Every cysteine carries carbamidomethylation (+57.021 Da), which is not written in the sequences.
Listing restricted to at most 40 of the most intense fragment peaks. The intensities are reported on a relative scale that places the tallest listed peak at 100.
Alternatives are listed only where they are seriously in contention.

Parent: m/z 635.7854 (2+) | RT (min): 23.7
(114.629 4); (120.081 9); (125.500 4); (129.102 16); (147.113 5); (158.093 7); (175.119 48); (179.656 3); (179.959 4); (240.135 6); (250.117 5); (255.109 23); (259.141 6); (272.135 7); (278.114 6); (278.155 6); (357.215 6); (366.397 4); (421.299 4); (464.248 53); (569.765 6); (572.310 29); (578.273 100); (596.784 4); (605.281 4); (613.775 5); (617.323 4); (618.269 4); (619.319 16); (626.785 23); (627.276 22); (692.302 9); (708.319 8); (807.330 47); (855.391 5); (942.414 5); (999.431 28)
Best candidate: DRGSFEDSTTR, probability 99%
PTMs: none; Monoisotopic mass: 1269.5586 Da; Mass error: -1.8 ppm; Backbone bonds with an ion: 8 of 10; Observed mass: 1269.556 Da; Order not shown by the fragments: S8-T10
Explained peaks:
120.081: Imm-F
158.093: y1-NH3
175.119: y1
255.109: b2-NH3
259.141: y2-NH3
272.135: b2
464.248: y4
569.765: y10-NH3++
578.273: y10++
626.785: precursor-H2O++
627.276: precursor-NH3++
692.302: b6
708.319: y6
807.330: b7
855.391: y7
942.414: y8
999.431: y9

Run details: Organism(s): Homo sapiens. The sample: run type: fraction series; material: kidney cortex biopsy, pooled; fraction: gel slice 10. Enzymatic digestion was performed using trypsin. Which instrument? Q Exactive HF.